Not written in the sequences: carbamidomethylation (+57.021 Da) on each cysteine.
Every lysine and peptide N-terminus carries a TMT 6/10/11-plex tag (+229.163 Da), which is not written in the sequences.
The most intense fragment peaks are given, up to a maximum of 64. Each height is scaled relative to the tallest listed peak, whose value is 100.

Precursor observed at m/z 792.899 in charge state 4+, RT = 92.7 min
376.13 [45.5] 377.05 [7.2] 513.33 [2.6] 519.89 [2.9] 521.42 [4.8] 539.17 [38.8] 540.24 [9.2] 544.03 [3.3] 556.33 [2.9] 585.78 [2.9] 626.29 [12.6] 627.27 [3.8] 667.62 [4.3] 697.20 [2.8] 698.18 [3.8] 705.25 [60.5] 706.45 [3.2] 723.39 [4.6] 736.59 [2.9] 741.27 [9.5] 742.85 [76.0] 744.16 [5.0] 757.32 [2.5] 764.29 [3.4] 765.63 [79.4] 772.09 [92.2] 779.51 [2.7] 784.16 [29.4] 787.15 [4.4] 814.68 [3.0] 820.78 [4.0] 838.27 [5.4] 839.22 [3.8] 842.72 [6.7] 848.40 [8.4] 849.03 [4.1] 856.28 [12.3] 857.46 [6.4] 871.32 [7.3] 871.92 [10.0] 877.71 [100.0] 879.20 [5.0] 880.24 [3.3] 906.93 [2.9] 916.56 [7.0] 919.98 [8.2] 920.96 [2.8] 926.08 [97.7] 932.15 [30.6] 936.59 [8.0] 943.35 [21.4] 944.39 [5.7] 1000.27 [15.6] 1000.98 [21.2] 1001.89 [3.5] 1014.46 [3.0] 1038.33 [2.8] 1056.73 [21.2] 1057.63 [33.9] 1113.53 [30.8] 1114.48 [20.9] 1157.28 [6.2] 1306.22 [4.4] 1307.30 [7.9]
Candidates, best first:
  VNTPGSQEEDSRPSSAQLLSDDSYK	secure
Calculated mass: 3167.5624 Da
Matched intensity: 41%
Backbone bonds with an ion: 10 of 24
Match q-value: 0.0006
From protein: 480-kDa ankyrinG (Ank3, W6PPR4)
Organism: Mus musculus
Neutral mass: 3167.567 Da
Annotated peaks:
* 376.13 = y1
* 539.17 = y2
* 626.29 = y3
* 741.27 = y4
* 856.28 = y5
* 943.35 = y6
* 772.09 = y12^2
* 765.63 = b12^2
* 1000.98 = b17^2
* 1056.73 = b18^2
* 1113.53 = b19^2
* 838.27 = y5-H2O
* 1038.33 = y7-H2O
* 848.40 = b14-H2O^2
* 1014.46 = a8
* 377.05 = y1 isotope
* 540.24 = y2 isotope
* 627.27 = y3 isotope
* 944.39 = y6 isotope

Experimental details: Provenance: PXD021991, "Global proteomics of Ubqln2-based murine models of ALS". Species listed for the study: Homo sapiens and Mus musculus. The protease here was trypsin. Fragment ions were generated by CID. MS2 resolution: low (0.5 m/z tolerance).